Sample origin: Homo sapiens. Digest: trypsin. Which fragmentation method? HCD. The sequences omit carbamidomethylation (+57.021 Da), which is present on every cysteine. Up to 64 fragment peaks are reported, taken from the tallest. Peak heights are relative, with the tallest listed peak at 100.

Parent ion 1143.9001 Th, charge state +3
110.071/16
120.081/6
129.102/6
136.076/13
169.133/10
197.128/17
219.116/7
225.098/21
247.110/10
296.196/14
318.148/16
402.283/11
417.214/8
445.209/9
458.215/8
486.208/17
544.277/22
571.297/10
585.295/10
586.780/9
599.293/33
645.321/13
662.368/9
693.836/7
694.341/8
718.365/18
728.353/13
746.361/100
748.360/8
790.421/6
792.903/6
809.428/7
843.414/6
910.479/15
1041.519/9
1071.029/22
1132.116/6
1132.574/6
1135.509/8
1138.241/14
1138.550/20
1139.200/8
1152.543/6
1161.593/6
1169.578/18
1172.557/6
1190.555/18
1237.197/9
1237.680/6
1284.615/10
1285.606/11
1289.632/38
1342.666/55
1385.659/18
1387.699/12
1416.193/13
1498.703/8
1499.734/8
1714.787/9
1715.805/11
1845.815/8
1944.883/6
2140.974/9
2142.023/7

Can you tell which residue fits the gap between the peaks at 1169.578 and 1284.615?
The step is 115.037; aspartate (D) has residue mass 115.027 and matches it.

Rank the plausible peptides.
HSGGFIFPPSYVPVVMSELTDQMTFMERVK
Match confidence: 99%

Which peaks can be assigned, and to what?
110.071: immonium H, 120.081: immonium F, 129.102: y1-18, 136.076: immonium Y, 169.133: internal-VP-28, 197.128: internal-VP, 225.098: b2, 296.196: internal-VPV, 318.148: internal-VMS, 402.283: y3, 417.214: internal-VVMS, 445.209: internal-PPSY, 458.215: a5, 486.208: b5, 544.277: internal-PPSYV, 571.297: a6, 585.295: y9^2, 586.780: b11-18^2, 599.293: b6, 645.321: b12^2, 662.368: y5, 693.836: b13^2, 694.341: b13^2 M+1, 718.365: a7, 728.353: b7-18, 746.361: b7, 792.903: b15^2, 809.428: y6, 843.414: b8, 910.479: y7, 1041.519: y8, 1071.029: y18^2, 1152.543: y9-17, 1169.578: y9, 1172.557: b11-18, 1190.555: b11, 1284.615: y10, 1285.606: y22-17^2, 1289.632: b12, 1342.666: y23^2, 1385.659: y11, 1416.193: y24^2, 1714.787: y14, 1715.805: y14 M+1

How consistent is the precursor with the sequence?
The calculated m/z equals 1143.8942; accordingly, the error equals +5.2 ppm.

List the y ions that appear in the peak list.
y3, y5, y6, y7, y8, y9, y10, y11, y14, y18, y23 and y24.

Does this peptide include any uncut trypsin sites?
1 in total, after R28.